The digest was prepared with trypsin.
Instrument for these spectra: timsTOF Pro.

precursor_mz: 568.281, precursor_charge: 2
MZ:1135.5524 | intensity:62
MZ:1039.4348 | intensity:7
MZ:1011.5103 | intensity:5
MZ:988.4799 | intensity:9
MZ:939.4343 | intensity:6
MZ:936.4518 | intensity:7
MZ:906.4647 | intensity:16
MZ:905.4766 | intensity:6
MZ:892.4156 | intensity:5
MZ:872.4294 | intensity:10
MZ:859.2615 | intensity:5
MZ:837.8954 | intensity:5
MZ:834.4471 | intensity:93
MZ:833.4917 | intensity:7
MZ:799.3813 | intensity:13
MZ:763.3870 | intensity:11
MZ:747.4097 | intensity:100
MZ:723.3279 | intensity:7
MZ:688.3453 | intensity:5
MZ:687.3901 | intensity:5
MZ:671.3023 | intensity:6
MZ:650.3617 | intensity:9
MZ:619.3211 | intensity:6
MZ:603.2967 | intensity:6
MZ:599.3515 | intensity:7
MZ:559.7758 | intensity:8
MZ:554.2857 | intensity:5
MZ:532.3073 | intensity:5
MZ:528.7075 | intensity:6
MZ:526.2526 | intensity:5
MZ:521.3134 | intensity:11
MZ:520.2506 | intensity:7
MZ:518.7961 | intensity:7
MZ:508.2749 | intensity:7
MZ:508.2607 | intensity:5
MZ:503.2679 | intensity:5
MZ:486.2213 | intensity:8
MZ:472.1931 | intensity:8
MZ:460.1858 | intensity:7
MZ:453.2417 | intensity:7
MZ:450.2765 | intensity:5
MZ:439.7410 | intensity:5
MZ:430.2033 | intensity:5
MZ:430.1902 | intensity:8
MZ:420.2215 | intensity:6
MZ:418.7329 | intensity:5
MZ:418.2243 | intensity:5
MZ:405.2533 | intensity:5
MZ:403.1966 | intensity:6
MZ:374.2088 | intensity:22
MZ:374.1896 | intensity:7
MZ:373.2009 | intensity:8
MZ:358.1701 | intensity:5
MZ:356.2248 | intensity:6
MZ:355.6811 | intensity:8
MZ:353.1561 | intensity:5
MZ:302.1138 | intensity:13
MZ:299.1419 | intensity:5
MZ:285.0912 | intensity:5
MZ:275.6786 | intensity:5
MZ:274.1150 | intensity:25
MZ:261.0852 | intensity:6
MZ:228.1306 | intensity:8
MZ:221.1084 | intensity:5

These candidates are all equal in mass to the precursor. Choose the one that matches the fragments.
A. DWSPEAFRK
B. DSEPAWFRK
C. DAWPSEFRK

DWSPEAFRK, labeled A. Matched b and y ions per candidate: 7 for A, 1 for B and 1 for C.

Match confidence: 99%
Peak annotations:
747.4097  y6
834.4471  y7
1135.5524  prec
274.1150  a2
374.2088  y6++
302.1138  b2
521.3134  y4
650.3617  y5
486.2213  b8-H2O++
559.7758  prec-NH3++
450.2765  y3